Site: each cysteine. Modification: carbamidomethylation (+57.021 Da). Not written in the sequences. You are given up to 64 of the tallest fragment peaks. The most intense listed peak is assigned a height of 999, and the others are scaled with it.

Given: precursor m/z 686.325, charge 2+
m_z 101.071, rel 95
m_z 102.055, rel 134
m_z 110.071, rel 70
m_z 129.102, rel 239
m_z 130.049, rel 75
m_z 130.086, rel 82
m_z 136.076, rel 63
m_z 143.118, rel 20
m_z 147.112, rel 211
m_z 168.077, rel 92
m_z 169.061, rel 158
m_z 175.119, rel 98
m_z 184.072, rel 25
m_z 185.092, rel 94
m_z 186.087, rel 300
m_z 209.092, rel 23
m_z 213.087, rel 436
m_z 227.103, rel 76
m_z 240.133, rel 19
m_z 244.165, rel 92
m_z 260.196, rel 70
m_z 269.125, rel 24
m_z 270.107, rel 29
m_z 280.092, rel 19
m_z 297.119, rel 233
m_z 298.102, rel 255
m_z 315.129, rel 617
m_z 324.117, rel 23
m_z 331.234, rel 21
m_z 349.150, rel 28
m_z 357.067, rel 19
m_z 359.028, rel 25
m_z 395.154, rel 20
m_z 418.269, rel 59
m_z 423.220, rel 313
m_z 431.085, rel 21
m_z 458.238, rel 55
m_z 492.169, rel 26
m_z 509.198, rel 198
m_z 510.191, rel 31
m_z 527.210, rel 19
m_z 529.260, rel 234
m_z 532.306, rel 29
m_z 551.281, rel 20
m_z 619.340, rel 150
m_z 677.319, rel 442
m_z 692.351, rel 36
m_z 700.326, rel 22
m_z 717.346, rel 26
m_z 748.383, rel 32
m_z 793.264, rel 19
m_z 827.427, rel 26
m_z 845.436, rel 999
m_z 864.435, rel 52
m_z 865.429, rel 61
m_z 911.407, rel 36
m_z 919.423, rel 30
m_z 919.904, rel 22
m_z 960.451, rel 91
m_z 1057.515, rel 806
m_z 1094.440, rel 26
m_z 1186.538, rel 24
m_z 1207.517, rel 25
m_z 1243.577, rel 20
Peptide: QGEPDPESNSALK [99%]
Mods: none | Formula: C56H90N16O24 | Intensity explained: 86% | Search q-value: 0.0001 | Neutral mass: 1370.635 Da | Order not fixed by the main ion series: none
What each peak is: 101.07 a1 | 102.06 imm E | 129.10 y1-H2O | 130.09 y1-NH3 | 147.11 y1 | 168.08 b2-H2O | 169.06 b2-NH3 | 185.09 PD-CO internal | 186.09 b2 | 209.09 EP-H2O internal | 213.09 PD internal | 227.10 EP internal | 260.20 y2 | 297.12 b3-H2O | 298.10 b3-NH3 | 315.13 b3 | 331.23 y3 | 395.15 b4-NH3 | 418.27 y4 | 423.22 y8++ | 509.20 b5-H2O | 527.21 b5 | 529.26 y10++ | 532.31 y5 | 619.34 y6 | 677.32 prec-H2O++ | 748.38 y7 | 827.43 y8-H2O | 845.44 y8 | 960.45 y9 | 1057.52 y10 | 1094.44 b11-H2O | 1207.52 b12-H2O | 1243.58 y12

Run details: Peptides were generated by digestion with trypsin.